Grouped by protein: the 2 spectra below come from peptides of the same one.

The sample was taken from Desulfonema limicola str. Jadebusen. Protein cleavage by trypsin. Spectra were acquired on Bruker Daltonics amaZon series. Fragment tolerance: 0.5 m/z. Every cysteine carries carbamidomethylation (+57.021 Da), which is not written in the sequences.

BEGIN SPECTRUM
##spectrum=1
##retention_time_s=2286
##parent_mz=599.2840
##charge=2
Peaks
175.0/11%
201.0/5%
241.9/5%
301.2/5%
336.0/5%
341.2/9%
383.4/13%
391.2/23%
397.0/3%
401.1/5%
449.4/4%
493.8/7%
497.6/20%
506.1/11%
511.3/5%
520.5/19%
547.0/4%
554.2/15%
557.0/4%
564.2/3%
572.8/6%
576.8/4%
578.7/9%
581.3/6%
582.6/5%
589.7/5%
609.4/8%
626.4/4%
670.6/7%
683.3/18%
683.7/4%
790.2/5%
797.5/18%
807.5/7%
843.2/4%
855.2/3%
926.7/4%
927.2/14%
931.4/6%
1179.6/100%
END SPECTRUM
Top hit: ASIENEYSER - 0.99
Labelled peaks:
175.0 y1
383.4 b4-H2O
391.2 y3
401.1 b4
511.3 y8-H2O²⁺
520.5 y8²⁺
554.2 y4
626.4 b6-H2O
683.3 y5
790.2 b7-NH3
797.5 y6
807.5 b7

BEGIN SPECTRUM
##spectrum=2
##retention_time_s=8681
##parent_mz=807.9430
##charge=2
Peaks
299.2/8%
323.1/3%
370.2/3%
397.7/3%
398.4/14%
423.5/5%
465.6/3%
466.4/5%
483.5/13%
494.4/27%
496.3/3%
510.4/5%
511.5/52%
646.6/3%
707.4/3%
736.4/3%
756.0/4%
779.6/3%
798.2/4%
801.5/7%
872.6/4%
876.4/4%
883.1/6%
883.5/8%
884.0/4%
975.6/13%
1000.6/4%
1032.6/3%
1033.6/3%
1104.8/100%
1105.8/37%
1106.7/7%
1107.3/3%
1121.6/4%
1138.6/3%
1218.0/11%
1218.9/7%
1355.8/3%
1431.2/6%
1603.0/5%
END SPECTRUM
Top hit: LANVIPVEDAVAYLK - 0.99
Labelled peaks:
299.2 b3
398.4 b4
423.5 y3
483.5 a5
494.4 y4 or b5-NH3
511.5 b5
646.6 y6-H2O
707.4 b7
779.6 y7
1104.8 y10
1105.8 y10 isotope
1121.6 b11
1218.0 y11
1218.9 y11 isotope
1355.8 b13

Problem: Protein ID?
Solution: Pyruvate:ferredoxin oxidoreductase (por, A0A975B863).

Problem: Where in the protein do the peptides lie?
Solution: LANVIPVEDAVAYLK (568-582), ASIENEYSER (1150-1159).

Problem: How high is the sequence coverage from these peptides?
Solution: 2%, that is 25 of 1186 residues.